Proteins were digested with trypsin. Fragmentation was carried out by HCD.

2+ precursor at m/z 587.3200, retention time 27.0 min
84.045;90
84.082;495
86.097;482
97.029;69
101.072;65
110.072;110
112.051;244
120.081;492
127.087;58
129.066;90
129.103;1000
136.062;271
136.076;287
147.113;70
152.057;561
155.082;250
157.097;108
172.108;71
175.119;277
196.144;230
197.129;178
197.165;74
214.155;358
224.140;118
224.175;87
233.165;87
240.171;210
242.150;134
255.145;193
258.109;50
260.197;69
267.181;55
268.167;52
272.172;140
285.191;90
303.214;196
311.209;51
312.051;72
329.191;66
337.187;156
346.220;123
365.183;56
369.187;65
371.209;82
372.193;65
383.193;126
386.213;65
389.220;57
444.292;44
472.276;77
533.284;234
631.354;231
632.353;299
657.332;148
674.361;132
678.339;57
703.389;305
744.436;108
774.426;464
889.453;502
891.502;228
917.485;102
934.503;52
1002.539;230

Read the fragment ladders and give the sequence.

Precursor (2+) at m/z 587.3200: neutral mass 1172.625 Da.

y series, C-terminal residue first, counted from water plus a proton (19.018):
y1 175.119: +156.101 = R
y2 272.172: +97.053 = P
y3 386.213: +114.041 = N
y4 533.284: +147.071 = F
y5 632.353: +99.069 = V
y6 703.389: +71.036 = A
y7 774.426: +71.037 = A
y8 889.453: +115.027 = D
y9 1002.539: +113.086 = L/I
Last y ion to MH+: 171.09 = K with the terminal +43.01

Reading the b ions from the N-terminus, with a proton (1.007) as the start:
b1 172.108: +171.101 = K with the terminal +43.01
b2 285.191: +113.083 = L/I

We match the spectrum to (carb)-KIDAAVFNPR, calculated mass 1172.630 Da. The mass differences alone cannot distinguish L from I.

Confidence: 99%
Assigned peaks:
84.082  imm. K-NH3
86.097  imm. L/I
120.081  imm. F
172.108  b1
175.119  y1
242.150  int(AAV)
255.145  y2-NH3
258.109  int(DAA)
267.181  b2-H2O
268.167  b2-NH3
272.172  y2
285.191  b2
369.187  y3-NH3
383.193  b3-NH3
386.213  y3
389.220  int(AAVF)
533.284  y4
632.353  y5
703.389  y6
774.426  y7
889.453  y8
1002.539  y9